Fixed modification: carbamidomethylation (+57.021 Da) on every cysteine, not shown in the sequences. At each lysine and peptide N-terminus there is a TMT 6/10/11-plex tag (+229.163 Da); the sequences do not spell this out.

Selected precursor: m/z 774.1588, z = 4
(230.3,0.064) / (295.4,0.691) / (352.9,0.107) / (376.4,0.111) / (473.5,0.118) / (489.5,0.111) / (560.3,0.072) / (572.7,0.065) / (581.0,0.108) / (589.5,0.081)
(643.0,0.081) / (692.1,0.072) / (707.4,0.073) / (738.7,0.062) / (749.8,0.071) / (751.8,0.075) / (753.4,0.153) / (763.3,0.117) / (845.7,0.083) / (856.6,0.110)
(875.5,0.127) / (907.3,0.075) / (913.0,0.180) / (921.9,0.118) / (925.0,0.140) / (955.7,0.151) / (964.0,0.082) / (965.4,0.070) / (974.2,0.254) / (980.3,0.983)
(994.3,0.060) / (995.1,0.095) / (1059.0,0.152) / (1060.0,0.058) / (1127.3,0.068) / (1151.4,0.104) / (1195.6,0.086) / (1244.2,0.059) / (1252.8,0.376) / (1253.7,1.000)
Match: TTQFSCTLGEKFEETTADGRK (prob. 99%)
Molecular formula: C125[13C]12H220N31[15N]3O44S
Theoretical neutral mass: 3092.6057 Da
Precursor mass error: +0.1 ppm
Matched intensity: 37%
From protein: Fatty acid-binding protein 5 (FABP5, Q01469)
Precursor neutral mass: 3092.606 Da
Order not fixed by the main ion series: T1-Q3, S5-L8, G9-E10, F12-E14, T15-A17, G19-R20
Peak labels:
(230.3,0.064) "?" / (295.4,0.691) "y3 2+" / (352.9,0.107) "y4 2+" / (376.4,0.111) "y1" / (473.5,0.118) "?" / (489.5,0.111) "y7 2+" / (560.3,0.072) "b3" / (572.7,0.065) "?" / (581.0,0.108) "y11 3+" / (589.5,0.081) "y3"
(643.0,0.081) "y13 3+" / (692.1,0.072) "y10 2+" / (707.4,0.073) "b4" / (738.7,0.062) "?" / (749.8,0.071) "?" / (751.8,0.075) "?" / (753.4,0.153) "?" / (763.3,0.117) "?" / (845.7,0.083) "y18 3+" / (856.6,0.110) "b11 2+"
(875.5,0.127) "?" / (907.3,0.075) "?" / (913.0,0.180) "?" / (921.9,0.118) "?" / (925.0,0.140) "?" / (955.7,0.151) "?" / (964.0,0.082) "y13 2+" / (965.4,0.070) "?" / (974.2,0.254) "?" / (980.3,0.983) "?"
(994.3,0.060) "?" / (995.1,0.095) "?" / (1059.0,0.152) "b14 2+" / (1060.0,0.058) "?" / (1127.3,0.068) "?" / (1151.4,0.104) "?" / (1195.6,0.086) "b17 2+" / (1244.2,0.059) "b18-H2O 2+" / (1252.8,0.376) "b18 2+" / (1253.7,1.000) "?"

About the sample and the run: The sample originates from Homo sapiens. Conditions of this sample: run type: fraction series; material: hiPSC-derived pancreatic endocrine cells and adult pancreatic islets (mixed in TMT pool); extract: basic pH reversed-phase peptide fraction. For digestion, trypsin was used. Acquisition: CID on Orbitrap Fusion. Expect fragment mass errors of up to 0.5 m/z.